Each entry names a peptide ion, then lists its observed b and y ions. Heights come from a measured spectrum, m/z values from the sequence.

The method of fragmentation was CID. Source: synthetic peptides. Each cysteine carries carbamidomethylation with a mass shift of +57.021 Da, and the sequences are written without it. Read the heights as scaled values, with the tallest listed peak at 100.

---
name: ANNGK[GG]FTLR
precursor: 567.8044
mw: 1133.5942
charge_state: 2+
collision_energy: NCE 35
mz: [536.319,475.264,389.251,835.478,599.290,949.521,288.203,532.286,746.358,960.490,389.732,778.457,175.119,847.406,186.087,418.243,300.130,357.152,480.749,373.683,268.663]
int: [100,63,48,36,22,21,18,17,16,16,15,14,10,9,8,7,6,4,4,2,1]
ann: ["y4+","y7++","y3+","y6+","b5+","y7+","y2+","y8++","b6+","b8+","y5++","y5+","y1+","b7+","b2+","y6++","b3+","b4+","b8++","b6++","y4++"]

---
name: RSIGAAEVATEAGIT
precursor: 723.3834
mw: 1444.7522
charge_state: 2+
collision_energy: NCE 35
mz: [663.854,607.312,1213.617,784.431,578.801,1085.559,855.468,1156.596,591.298,543.283,662.336,685.363,956.516,556.320,361.208,485.283,490.251,761.404,357.224,890.447,961.484]
int: [100,55,17,10,9,9,8,8,6,5,5,4,4,3,2,2,2,2,1,1,1]
ann: ["b14++","b13++","b13+","b8+","b12++","b11+","b9+","b12+","y6+","b11++","y7+","b7+","b10+","b6+","y4+","b5+","y5+","y8+","b3+","y9+","y10+"]

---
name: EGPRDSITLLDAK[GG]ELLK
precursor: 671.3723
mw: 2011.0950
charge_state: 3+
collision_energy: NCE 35
mz: [933.502,930.525,876.960,969.500,522.308,642.284,1043.609,856.416,744.461,485.254,599.309,815.499,729.432,260.197,428.712,502.324,1082.584,541.796,755.897,408.253,465.766,578.850,755.368,820.418,685.916,942.033,373.281,913.523,629.374,786.946,1197.611,1156.694,555.252,864.996,1257.741,1268.648,284.124,378.188,440.225]
int: [100,61,37,35,26,26,25,24,23,21,21,21,16,15,15,15,15,14,14,13,13,13,13,13,12,10,7,6,5,5,5,4,2,2,2,2,1,1,1]
ann: ["b16++","y7+","b15++","b9+","y8++","b6+","y8+","b8+","y5+","b9++","b11++","y6+","y12++","y2+","b8++","y4+","b10+","b10++","b13++","y6++","y7++","y9++","b7+","b14++","y11++","y16++","y3+","y15++","y10++","y13++","b11+","y9+","b5+","y14++","y10+","b12+","b3+","b7++","b4+"]

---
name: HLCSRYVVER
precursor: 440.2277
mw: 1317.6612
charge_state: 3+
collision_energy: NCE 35
mz: [591.308,534.766,572.782,251.150,175.119,508.261,403.230,409.192,454.751,327.661,411.181,458.727,665.362,502.298,251.653,654.314]
int: [100,54,38,15,13,7,5,5,5,4,4,4,4,3,2,2]
ann: ["y9++","y8++","b9++","b2+","y1+","b8++","y3+","b6++","y7++","b5++","b3+","b7++","y5+","y4+","y4++","b5+"]

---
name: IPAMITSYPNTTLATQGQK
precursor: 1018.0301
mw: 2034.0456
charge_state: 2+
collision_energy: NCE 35
mz: [1158.611,1509.754,877.449,1321.675,1408.707,526.306,632.336,961.488,1622.838,413.222,846.468,561.299,627.353,745.420,714.385,947.516,974.502,1061.559,1403.724,1474.761,1189.592,1703.867,332.193,1290.640,1824.916]
int: [100,25,21,21,18,7,7,7,7,6,6,5,4,4,3,3,3,3,3,3,2,2,1,1,1]
ann: ["y11+","y14+","b8+","y12+","y13+","b5+","y6+","y18++","y15+","b4+","y8+","y5+","b6+","y7+","b7+","y9+","b9+","y10+","b13+","b14+","b11+","b16+","y3+","b12+","y17+"]

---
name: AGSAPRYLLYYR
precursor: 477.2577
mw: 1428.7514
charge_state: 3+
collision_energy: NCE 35
mz: [572.319,651.354,501.246,614.330,465.264,607.838,679.864,307.668,408.722,251.126,338.182,175.119,287.135,546.795,816.436,216.098,270.648,364.211,445.742,540.289,727.414,628.327,929.520]
int: [100,79,68,37,29,25,25,19,17,15,13,7,7,5,5,4,4,3,3,3,3,1,1]
ann: ["y8++","y10++","y3+","y4+","b9++","y9++","y11++","y4++","b8++","y3++","y2+","y1+","b4+","b10++","b8+","b3+","b6++","y5++","y6++","b6+","y5+","b11++","b9+"]